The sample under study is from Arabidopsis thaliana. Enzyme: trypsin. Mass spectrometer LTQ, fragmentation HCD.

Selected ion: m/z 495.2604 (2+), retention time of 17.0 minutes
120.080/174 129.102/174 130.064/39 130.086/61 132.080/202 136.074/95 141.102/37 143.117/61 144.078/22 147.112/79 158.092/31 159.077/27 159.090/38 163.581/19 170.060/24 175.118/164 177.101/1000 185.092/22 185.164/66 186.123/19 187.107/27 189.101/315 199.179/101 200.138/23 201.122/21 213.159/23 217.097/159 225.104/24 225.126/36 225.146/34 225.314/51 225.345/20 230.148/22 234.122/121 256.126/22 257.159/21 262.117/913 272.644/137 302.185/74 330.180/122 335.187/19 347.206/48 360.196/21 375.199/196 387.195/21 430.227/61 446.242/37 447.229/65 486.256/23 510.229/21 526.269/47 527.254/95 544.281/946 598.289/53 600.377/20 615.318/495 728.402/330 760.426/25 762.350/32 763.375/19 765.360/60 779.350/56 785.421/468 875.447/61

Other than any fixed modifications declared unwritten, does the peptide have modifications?
Yes, carbamidomethylation on the N-terminus.

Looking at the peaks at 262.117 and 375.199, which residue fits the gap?
Between the peaks lies a gap of 113.082, matching leucine or isoleucine (L/I), for which the residue mass is 113.084.

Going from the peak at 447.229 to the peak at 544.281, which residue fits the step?
Difference 97.052, in line with proline (P) (residue mass 97.053).

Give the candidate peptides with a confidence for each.
- (cam)-FGLAPSANR [fairly confident]

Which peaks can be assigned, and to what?
177.101 is a1, 544.281 is y5, 262.117 is b2, 615.318 is y6, 785.421 is y8, 728.402 is y7, 375.199 is b3, 120.080 is immonium F, 175.118 is y1, 272.644 is y5^2, 234.122 is a2, 527.254 is y5-NH3, 447.229 is y4, 598.289 is y6-NH3, 347.206 is a3, 526.269 is y5-H2O, 446.242 is b4, 158.092 is y1-NH3, 159.077 is internal SA, 486.256 is precursor-H2O^2, 256.126 is internal APS, 185.092 is internal PS, 360.196 is y3

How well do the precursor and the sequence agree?
The theoretical m/z is 495.2618, which gives an error of -2.8 ppm.